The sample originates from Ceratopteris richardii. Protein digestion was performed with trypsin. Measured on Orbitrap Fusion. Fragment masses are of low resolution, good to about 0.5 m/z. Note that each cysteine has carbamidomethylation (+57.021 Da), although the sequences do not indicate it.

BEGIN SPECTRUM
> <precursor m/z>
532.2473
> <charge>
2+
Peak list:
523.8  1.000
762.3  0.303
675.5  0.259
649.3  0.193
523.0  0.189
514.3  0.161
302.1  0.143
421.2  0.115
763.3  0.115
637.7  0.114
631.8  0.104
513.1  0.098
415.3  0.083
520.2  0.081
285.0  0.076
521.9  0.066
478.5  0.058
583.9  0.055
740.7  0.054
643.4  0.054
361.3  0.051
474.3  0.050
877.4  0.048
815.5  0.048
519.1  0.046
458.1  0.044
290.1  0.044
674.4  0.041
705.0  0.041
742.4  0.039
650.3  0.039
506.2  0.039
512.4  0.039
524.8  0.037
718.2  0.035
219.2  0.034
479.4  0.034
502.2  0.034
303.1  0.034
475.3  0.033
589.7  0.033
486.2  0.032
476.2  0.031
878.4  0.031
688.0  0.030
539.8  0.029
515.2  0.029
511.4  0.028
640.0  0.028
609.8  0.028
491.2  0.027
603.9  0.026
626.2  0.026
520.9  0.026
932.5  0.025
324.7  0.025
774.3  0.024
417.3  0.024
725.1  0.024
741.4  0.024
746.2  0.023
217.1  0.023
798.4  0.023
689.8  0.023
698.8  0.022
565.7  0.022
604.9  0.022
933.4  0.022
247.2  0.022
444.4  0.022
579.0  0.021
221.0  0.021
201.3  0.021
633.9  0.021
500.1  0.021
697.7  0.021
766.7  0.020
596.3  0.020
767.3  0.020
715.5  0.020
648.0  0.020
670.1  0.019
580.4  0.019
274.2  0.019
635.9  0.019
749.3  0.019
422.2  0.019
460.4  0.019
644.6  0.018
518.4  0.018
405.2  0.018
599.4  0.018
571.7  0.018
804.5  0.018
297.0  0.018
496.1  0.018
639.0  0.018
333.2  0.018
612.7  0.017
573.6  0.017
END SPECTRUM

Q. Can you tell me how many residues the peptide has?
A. Peptide length = 8 residues.

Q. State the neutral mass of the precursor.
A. With 1.00728 as the proton mass, (m/z − 1.00728) × 2 = 1062.480 Da.

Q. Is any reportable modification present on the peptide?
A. None to report.

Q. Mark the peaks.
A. y2 +DR = 290.1; y3 +M = 421.2; y5 +DL = 649.3; y6 +L = 762.3; y7 +D = 877.4; b2 +WD = 302.1; b3 +L = 415.3; b6 +DLM = 774.3; prec-H2O++ = 523.0; y3 iso1 = 422.2; y5 iso1 = 650.3; y6 iso1 = 763.3; y7 iso1 = 878.4

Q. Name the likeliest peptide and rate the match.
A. WDLDLMDR 95%

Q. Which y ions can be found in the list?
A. y2, y3, y5, y6 and y7.

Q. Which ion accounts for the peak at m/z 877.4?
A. Peak m/z 877.4 -> y7: the last 7 residues (DLDLMDR), charge 1+.

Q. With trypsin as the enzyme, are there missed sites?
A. Missed sites: 0.